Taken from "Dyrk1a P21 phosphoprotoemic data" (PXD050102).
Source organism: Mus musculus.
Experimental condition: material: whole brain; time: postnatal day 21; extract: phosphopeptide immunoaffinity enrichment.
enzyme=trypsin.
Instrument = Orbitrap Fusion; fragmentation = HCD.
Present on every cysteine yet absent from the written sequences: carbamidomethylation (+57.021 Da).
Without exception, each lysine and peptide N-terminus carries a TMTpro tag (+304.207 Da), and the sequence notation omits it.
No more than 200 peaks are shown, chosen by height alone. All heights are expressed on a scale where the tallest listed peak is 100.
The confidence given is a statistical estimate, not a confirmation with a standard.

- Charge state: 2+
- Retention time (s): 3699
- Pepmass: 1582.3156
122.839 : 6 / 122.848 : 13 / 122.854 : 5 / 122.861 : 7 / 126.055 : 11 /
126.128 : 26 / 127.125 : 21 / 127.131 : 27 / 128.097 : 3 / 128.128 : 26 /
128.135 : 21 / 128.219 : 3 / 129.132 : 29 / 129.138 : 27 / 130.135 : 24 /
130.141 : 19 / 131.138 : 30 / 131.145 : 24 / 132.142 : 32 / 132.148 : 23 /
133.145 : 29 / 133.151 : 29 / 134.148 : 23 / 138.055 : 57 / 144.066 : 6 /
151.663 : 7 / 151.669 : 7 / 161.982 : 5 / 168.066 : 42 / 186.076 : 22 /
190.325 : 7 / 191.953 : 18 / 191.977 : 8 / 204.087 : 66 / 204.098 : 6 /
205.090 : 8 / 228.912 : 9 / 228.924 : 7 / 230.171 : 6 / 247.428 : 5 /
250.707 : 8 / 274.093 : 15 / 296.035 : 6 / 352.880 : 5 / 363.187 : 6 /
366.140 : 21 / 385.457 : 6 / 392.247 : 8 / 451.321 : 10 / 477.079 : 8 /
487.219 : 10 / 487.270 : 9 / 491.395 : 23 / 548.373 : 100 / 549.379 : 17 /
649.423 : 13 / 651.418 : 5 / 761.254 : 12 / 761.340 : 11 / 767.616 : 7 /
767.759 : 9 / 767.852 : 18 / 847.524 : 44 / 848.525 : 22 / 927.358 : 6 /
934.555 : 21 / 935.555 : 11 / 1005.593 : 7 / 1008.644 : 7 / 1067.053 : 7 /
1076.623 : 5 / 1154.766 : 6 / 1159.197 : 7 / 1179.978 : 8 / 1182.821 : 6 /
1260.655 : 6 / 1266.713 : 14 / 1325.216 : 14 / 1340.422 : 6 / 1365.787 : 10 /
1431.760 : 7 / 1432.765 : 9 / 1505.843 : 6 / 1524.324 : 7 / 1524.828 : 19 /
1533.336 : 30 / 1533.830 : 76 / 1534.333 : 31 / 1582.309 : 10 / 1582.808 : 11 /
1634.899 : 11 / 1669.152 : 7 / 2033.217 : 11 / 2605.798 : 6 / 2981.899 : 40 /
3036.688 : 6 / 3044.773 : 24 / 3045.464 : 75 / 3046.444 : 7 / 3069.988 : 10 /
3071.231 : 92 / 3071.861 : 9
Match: SSPKEEVAS[Phospho]EPEEAASPTTPK
How sure: 99%
Modifications: phosphorylation on S9
Molecular formula: C115[13C]21H223N26[15N]6O50P
Error: +0.4 ppm
Intensity explained: 50%
Bonds covered: 12 of 20
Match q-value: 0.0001
Protein: Nucleolar protein 56 (Nop56, Q9D6Z1)
Protein positions: 528-548
Neutral mass: 3162.617 Da
What each peak is:
tag reporter 126.128
tag reporter 127.125
tag reporter 127.131
tag reporter 128.128
tag reporter 128.135
tag reporter 129.132
tag reporter 129.138
tag reporter 130.135
tag reporter 130.141
tag reporter 131.138
tag reporter 131.145
tag reporter 132.142
tag reporter 132.148
tag reporter 133.145
tag reporter 133.151
tag reporter 134.148
b1 392.247
y1 451.321
y2 548.373
y2 13C 549.379
y3 649.423
y5 847.524
y5 13C 848.525
y6 934.555
y6 13C 935.555
y7 1005.593
b4 1008.644
y8 1076.623
b6 1266.713
b7 1365.787
y11 1431.760
y11 13C 1432.765
b9-H3PO4 1505.843
parent-H3PO4 2+ 1533.336
parent-H3PO4 2+ 13C 1533.830
parent-H3PO4 2+ 13C2 1534.333
parent 2+ 1582.309
parent 2+ 13C 1582.808
b10-H3PO4 1634.899